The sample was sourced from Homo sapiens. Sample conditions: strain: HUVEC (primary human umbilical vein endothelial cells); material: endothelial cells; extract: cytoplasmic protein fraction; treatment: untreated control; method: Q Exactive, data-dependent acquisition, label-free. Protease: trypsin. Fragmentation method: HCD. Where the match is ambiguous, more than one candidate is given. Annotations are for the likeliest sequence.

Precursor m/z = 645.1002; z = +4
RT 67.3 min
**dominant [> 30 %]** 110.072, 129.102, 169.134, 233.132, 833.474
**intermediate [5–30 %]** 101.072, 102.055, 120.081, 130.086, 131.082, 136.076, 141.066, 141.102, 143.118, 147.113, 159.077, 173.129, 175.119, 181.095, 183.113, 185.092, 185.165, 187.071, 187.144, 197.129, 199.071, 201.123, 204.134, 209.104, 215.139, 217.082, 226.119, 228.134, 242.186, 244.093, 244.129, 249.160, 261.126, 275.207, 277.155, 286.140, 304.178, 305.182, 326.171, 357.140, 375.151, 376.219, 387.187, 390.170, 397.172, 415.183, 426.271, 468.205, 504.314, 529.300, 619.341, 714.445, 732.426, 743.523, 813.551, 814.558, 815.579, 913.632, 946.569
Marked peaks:
* 147.113 = y1 +K
* 204.134 = y2 +G
* 305.182 = y3 +T
* 376.219 = y4 +A
* 504.314 = y5 +K
* 619.341 = y6 +D
* 732.426 = y7 +I
* 833.474 = y8 +T
* 261.126 = b2 +M(+15.99)I
* 390.170 = b3 +E
* 129.102 = y1-18
* 130.086 = y1-17
* 197.129 = b2-64
* 326.171 = b3-64
* 233.132 = a2
* 244.093 = int(AGD)
* 101.072 = imm Q
* 102.055 = imm E
Ranked matches:
- M(+15.99)IESLTKDKVQAGDVITIDKATGK [0.90]
Calculated monoisotopic mass: 2576.3731 Da | Source protein: RuvB-like 2 (RUVBL2, Q9Y230) | Residues: 178-201 | Protein's organism: Homo sapiens | Order not shown by the fragments: M1-I2, S4-I16